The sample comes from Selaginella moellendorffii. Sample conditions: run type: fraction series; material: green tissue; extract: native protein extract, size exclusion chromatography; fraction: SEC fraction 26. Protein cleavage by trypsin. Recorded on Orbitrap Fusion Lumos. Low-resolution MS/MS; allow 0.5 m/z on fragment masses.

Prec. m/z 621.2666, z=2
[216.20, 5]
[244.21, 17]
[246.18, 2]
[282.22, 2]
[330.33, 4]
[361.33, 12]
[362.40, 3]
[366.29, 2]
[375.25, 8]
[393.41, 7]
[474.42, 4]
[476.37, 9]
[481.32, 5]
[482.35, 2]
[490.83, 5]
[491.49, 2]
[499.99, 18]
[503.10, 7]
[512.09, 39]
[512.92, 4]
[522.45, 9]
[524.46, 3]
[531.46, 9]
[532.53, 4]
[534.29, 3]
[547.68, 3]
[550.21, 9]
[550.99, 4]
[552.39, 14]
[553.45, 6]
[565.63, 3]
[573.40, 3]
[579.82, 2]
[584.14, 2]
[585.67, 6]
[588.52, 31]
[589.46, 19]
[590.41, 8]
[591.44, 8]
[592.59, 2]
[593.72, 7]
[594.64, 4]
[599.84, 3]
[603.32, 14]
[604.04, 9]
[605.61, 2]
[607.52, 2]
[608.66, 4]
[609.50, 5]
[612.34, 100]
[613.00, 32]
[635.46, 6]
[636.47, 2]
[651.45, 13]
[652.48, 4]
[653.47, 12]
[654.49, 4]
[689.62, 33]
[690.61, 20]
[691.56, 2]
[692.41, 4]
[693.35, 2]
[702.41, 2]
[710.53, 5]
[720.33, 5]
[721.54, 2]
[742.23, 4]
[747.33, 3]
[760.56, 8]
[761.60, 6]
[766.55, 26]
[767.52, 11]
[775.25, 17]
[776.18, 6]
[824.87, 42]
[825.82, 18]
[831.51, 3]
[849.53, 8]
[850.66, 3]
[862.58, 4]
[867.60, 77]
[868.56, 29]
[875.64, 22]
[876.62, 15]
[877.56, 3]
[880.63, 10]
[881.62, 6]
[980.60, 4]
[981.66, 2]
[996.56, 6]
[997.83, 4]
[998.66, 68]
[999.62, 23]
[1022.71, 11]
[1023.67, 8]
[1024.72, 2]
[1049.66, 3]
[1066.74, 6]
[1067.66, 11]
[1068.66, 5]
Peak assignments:
| m/z | ion |
|---|---|
| 393.41 | y3 +FAR |
| 522.45 | y4 +E |
| 651.45 | y5 +E |
| 766.55 | y6 +D |
| 867.60 | y7 +T |
| 998.66 | y8 +M |
| 499.99 | y8++ |
| 244.21 | b2 +GW |
| 375.25 | b3 +M |
| 476.37 | b4 +T |
| 591.44 | b5 +D |
| 849.53 | b7 +EE |
| 996.56 | b8 +F |
| 1067.66 | b9 +A |
| 980.60 | y8-H2O |
| 573.40 | b5-H2O |
| 702.41 | b6-H2O |
| 831.51 | b7-H2O |
| 1049.66 | b9-H2O |
| 216.20 | a2 |
| 692.41 | a6 |
| 612.34 | prec-H2O++ |
| 592.59 | b5 isotope |
| 652.48 | y5 isotope |
| 767.52 | y6 isotope |
| 850.66 | b7 isotope |
| 868.56 | y7 isotope |
| 999.62 | y8 isotope |
| 1068.66 | b9 isotope |
Interpretation: GWMTDEEFAR (confident)
Chemical formula: C54H76N14O18S; Backbone bonds with an ion: 8 of 9; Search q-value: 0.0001; Precursor neutral mass: 1240.519 Da